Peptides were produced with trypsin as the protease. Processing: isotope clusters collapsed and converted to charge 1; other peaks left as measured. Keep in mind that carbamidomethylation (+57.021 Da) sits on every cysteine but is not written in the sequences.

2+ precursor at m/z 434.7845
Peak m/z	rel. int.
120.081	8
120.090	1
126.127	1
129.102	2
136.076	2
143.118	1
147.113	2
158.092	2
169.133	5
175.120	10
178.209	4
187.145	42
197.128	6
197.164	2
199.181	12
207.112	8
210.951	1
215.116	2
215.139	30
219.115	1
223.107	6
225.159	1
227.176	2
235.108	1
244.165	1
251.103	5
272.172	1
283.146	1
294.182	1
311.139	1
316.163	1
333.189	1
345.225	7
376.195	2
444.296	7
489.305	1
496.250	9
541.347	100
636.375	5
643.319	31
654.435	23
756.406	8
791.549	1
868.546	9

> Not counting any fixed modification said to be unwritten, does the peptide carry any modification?
None.

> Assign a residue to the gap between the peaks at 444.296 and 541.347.
The separation is 97.051, consistent with proline (P) at residue mass 97.053.

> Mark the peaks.
y1+ 175.120; y3+ 345.225; y4+ 444.296; y5+ 541.347; y6+ 654.435; b2+ 215.139; y1-NH3+ 158.092; b2-H2O+ 197.128; a2+ 187.145; internal LL-CO 199.181; internal LL 227.176

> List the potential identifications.
  TLLPVVAR - 99%

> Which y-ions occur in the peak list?
y1, y3, y4, y5 and y6.